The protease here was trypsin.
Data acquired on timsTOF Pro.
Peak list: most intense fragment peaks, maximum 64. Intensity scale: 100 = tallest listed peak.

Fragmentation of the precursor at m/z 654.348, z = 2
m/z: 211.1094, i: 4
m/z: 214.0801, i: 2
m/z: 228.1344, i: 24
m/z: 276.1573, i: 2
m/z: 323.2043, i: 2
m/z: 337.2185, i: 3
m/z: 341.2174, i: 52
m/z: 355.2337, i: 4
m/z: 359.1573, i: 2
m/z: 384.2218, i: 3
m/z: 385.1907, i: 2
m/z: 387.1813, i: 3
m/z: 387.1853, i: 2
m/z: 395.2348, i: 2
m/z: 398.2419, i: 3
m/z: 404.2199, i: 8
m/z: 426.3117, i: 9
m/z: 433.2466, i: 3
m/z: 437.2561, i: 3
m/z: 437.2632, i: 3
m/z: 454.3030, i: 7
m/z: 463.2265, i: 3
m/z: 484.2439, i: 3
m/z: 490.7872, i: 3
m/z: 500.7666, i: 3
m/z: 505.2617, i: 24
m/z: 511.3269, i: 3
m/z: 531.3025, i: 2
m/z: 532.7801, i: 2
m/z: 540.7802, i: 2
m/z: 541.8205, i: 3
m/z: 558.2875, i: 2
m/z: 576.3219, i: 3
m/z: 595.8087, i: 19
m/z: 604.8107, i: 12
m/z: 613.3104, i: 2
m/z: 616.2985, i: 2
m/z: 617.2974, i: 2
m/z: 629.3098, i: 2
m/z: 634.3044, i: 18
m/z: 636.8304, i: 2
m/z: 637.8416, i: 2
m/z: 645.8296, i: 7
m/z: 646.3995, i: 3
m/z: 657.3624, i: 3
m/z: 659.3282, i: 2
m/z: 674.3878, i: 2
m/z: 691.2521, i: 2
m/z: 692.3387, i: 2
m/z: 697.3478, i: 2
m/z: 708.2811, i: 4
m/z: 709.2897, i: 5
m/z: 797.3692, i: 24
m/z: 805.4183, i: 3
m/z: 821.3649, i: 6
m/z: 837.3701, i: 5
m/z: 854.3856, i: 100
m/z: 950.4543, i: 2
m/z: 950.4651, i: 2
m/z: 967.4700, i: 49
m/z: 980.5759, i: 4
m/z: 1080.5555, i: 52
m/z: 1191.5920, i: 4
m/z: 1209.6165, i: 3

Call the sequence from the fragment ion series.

Precursor (2+) at m/z 654.348: neutral mass 1306.681 Da.

y-ion ladder, read starting at the C-terminus, from H2O plus a proton (19.018):
y2 276.1573: +257.1395 = a mass that would fit E + K, or R + T
y3 404.2199: +128.0626 = Q
y4 505.2617: +101.0418 = T
y5 634.3044: +129.0427 = E
y6 797.3692: +163.0648 = Y
y7 854.3856: +57.0164 = G
y8 967.4700: +113.0844 = L/I
y9 1080.5555: +113.0855 = L/I
From the final y ion to the full peptide (MH+): 227.13 = a mass that would fit A + R, or L/I + N, or Q + V

The b series is read from the N-terminus and starts from a proton (1.007):
b2 228.1344: +227.1271 = a mass that would fit A + R, or L/I + N, or Q + V
b3 341.2174: +113.0830 = L/I
b4 454.3030: +113.0856 = L/I
b5 511.3269: +57.0239 = G
b6 674.3878: +163.0609 = Y

Result: <gap 227.1271>LLGYETQ<gap 257.1395>, incomplete where a mass is shown. Mass does not tell L from I, so L stands for either.

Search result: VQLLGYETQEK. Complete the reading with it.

227.1271 Da is VQ, whose residues add up to 227.127.
257.1395 Da is EK, whose residues add up to 257.138.
Total: 1306.677 Da calculated, 1306.681 Da from the precursor.

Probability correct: 99%
Ion assignments: 276.1573 (y2); 404.2199 (y3); 505.2617 (y4); 634.3044 (y5); 797.3692 (y6); 854.3856 (y7); 967.4700 (y8); 484.2439 (y8^2+); 1080.5555 (y9); 540.7802 (y9^2+); 604.8107 (y10^2+); 228.1344 (b2); 341.2174 (b3); 454.3030 (b4); 511.3269 (b5); 674.3878 (b6); 387.1853 (y3-NH3); 616.2985 (y5-H2O); 837.3701 (y7-NH3); 950.4543 (y8-NH3); 1191.5920 (y10-NH3); 595.8087 (y10-H2O^2+); 211.1094 (b2-NH3); 323.2043 (b3-H2O); 657.3624 (b6-NH3); 645.8296 (precursor-NH3^2+); 355.2337 (int(QLL)); 359.1573 (int(ETQ))